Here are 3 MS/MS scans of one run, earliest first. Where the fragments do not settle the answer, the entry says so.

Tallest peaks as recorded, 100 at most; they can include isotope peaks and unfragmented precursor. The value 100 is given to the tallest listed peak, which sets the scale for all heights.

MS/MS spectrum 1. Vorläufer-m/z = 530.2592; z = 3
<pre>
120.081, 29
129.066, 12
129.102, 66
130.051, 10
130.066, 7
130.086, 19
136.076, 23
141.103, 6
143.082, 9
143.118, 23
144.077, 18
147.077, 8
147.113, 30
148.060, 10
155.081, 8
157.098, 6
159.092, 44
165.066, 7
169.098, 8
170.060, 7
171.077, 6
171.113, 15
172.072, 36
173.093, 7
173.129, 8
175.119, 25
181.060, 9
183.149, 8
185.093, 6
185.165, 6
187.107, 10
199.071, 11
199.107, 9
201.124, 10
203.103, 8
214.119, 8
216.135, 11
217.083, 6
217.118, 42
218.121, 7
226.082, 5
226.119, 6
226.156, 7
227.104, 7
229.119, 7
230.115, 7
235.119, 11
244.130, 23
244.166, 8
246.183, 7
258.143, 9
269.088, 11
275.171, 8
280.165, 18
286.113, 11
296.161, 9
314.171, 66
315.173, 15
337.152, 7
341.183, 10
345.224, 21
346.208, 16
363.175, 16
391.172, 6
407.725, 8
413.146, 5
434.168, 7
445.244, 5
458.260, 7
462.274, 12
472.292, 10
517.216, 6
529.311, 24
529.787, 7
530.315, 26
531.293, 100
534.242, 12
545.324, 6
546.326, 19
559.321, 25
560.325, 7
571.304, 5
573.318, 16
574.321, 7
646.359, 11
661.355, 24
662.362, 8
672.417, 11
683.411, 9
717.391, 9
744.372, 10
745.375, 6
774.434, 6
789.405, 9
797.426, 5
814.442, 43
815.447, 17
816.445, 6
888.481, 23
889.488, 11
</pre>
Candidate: EDWESKPASPSSIR (prob. 90%)
Precursor mass error: +1.8 ppm
Share of listed intensity explained: 18%
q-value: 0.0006
Peaks accounted for:
- y1, 175.119
- y4, 462.274
- y5, 559.321
- y5^2, 280.165
- y6, 646.359
- y7, 717.391
- y8, 814.442
- y8^2, 407.725
- y4-NH3, 445.244
- y8-NH3, 797.426
- y11-NH3^2, 571.304
- b3-H2O, 413.146
- a2, 217.083
- W immonium, 159.092
- y5 13C, 560.325
- y8 13C, 815.447
- y8 13C2, 816.445

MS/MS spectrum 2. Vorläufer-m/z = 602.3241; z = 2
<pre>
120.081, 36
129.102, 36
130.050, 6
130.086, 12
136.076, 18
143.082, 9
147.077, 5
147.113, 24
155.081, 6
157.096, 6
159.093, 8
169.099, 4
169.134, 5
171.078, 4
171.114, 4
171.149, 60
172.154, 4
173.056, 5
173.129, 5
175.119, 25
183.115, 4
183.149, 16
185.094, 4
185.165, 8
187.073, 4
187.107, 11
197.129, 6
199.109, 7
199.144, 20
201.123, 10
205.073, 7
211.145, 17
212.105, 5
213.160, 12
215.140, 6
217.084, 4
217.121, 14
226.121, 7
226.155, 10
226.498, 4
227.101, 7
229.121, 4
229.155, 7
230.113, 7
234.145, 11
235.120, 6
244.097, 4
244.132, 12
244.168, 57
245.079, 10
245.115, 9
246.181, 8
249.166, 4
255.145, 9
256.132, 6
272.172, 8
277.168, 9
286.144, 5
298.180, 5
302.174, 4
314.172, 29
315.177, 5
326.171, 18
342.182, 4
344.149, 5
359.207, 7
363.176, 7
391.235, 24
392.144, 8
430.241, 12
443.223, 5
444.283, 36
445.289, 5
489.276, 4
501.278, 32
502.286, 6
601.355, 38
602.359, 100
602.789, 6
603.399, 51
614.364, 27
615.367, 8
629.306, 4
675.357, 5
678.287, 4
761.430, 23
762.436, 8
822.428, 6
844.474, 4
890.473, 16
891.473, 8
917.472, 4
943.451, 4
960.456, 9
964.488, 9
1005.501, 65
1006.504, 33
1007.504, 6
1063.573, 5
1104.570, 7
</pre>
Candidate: VVDEFLAASPR (prob. 99%)
Precursor mass error: +3.4 ppm
Share of listed intensity explained: 37%
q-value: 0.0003
Peaks accounted for:
- y1, 175.119
- y2, 272.172
- y3, 359.207
- y4, 430.241
- y5, 501.278
- y6, 614.364
- y7, 761.430
- y8, 890.473
- y9, 1005.501
- y10, 1104.570
- b2, 199.144
- b3, 314.172
- y2-NH3, 255.145
- a2, 171.149
- int. AAS-H2O, 212.105
- int. AAS, 230.113
- int. ASP, 256.132
- int. DEF, 392.144
- F immonium, 120.081
- a2 13C, 172.154
- b3 13C, 315.177
- y5 13C, 502.286
- y6 13C, 615.367
- y7 13C, 762.436
- y8 13C, 891.473
- y9 13C, 1006.504
- y9 13C2, 1007.504

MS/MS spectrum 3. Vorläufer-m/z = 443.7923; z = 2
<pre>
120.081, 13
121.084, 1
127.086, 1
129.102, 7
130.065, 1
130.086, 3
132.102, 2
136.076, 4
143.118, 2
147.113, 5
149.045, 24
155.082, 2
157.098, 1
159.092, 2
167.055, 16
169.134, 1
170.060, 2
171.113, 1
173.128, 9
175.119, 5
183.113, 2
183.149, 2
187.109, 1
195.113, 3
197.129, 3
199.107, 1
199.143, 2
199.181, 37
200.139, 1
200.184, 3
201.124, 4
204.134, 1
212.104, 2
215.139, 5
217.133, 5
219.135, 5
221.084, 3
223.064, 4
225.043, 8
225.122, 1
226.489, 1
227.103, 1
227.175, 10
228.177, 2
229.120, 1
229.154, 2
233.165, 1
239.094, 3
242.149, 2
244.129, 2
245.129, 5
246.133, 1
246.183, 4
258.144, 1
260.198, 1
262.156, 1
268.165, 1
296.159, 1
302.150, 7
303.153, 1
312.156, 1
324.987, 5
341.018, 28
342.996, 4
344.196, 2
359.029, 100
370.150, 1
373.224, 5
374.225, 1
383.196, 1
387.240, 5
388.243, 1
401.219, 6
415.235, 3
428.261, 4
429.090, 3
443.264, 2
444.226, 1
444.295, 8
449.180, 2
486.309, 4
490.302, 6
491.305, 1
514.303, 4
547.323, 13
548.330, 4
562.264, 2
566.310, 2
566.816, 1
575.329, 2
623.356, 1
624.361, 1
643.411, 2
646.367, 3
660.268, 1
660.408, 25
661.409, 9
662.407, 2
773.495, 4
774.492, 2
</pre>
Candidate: IIIGPFVK (prob. 50%); LIIGPFVK (prob. 50%)
Mass alone cannot separate the I and L versions.
Peaks accounted for, assuming the first:
- y1, 147.113
- y2, 246.183
- y4, 490.302
- y5, 547.323
- y6, 660.408
- y7, 773.495
- b2, 227.175
- y1-H2O, 129.102
- y1-NH3, 130.086
- y2-NH3, 229.154
- a2, 199.181
- int. IGP, 268.165
- int. GPF, 302.150
- int. PFV, 344.196
- int. GPFV, 401.219
- int. IGPF, 415.235
- F immonium, 120.081
- F immonium 13C, 121.084
- a2 13C, 200.184
- b2 13C, 228.177
- int. GPF 13C, 303.153
- y4 13C, 491.305
- y5 13C, 548.330
- y6 13C, 661.409
- y6 13C2, 662.407
- y7 13C, 774.492

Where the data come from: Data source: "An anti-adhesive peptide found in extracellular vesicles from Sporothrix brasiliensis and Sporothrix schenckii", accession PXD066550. Source organism: Sporothrix sp. EVs lyophilized, bead-lysed in 8 M urea, reduced (DTT), alkylated (iodoacetamide), trypsin-digested, stage-tip desalted; nanoLC C18 90-min gradient on Orbitrap Exploris 480, DDA with HCD. For digestion, trypsin was used. The instrument in this experiment was Orbitrap Exploris 480; ions were fragmented by HCD.